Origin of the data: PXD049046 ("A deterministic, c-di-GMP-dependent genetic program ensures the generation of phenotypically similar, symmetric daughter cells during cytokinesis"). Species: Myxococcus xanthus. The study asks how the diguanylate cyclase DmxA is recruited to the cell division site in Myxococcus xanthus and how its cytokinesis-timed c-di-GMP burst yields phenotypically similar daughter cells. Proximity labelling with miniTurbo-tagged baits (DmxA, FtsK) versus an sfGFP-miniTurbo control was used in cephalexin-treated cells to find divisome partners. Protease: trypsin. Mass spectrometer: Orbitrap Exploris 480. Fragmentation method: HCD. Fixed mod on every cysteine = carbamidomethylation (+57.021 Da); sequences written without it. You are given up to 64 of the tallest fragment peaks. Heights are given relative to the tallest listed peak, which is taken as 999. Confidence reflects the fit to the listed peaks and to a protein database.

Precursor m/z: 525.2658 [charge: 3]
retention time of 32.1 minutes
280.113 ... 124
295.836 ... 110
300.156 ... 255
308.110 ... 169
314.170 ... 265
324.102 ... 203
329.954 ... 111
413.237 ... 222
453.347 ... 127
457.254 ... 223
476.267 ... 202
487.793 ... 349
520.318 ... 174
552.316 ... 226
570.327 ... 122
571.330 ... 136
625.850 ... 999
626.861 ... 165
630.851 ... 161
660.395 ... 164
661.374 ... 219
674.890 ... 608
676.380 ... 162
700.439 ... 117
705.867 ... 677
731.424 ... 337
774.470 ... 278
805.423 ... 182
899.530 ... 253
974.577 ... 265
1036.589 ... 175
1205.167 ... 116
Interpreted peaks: 661.374 y_5, 774.470 y_6 +L, 974.577 y_8 +SL, 487.793 y_8++, 552.316 y_9++ +E, 625.850 y_10++ +F, 705.867 y_11++ +C, 324.102 b_2 +YC
Interpretation: YCFESLLNRFPK [almost certain]
Modified residues: only the fixed ones; Molecular formula: C73H108N18O19S; Monoisotopic mass: 1572.7759 Da; Precursor error: -0.2 ppm; Bond coverage: 6 of 11; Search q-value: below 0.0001; Neutral mass: 1572.776 Da; Order taken from the database: S5-L6, N8-K12